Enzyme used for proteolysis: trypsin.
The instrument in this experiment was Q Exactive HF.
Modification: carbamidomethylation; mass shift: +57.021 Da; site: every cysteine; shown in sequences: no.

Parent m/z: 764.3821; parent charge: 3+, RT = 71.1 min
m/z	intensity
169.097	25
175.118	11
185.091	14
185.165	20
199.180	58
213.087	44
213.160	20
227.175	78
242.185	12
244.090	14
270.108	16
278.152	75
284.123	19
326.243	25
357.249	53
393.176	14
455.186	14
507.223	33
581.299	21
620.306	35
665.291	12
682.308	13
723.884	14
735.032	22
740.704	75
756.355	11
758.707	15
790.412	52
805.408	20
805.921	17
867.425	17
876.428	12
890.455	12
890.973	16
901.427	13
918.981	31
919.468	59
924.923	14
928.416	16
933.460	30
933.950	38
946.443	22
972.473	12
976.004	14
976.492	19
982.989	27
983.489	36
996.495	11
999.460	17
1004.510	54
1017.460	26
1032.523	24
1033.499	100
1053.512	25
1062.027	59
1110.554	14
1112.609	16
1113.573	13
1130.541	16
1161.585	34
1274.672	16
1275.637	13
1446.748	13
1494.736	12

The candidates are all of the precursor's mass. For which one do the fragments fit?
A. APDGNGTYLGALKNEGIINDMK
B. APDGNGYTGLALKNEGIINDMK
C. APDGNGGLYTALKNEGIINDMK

C: APDGNGGLYTALKNEGIINDMK.

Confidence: 99%
What each peak is: y9 1033.50, internal II 227.18, y2 278.15, y21(3+) 740.70, y20(2+) 1062.03, y8 919.47, internal II-CO 199.18, y19(2+) 1004.51, y7 790.41, internal PD 213.09, y5 620.31, y10 1161.59, y4 507.22, y17(2+) 918.98, b11 1017.46, b2 169.10, y20-NH3(2+) 1053.51, b10 946.44, y10(2+) 581.30, y14(2+) 805.41, b3 284.12, b11-H2O 999.46, b10-H2O 928.42, y11 1274.67, b12 1130.54, internal PDG 270.11, parent-NH3(3+) 758.71, y21(2+) 1110.55, internal NE 244.09, y18(2+) 976.00, y13(2+) 723.88, y3 393.18, b5 455.19, internal PD-CO 185.09, y13 1446.75, y8-H2O 901.43, b8 682.31, y16(2+) 890.46, internal LK 242.19, b8-NH3 665.29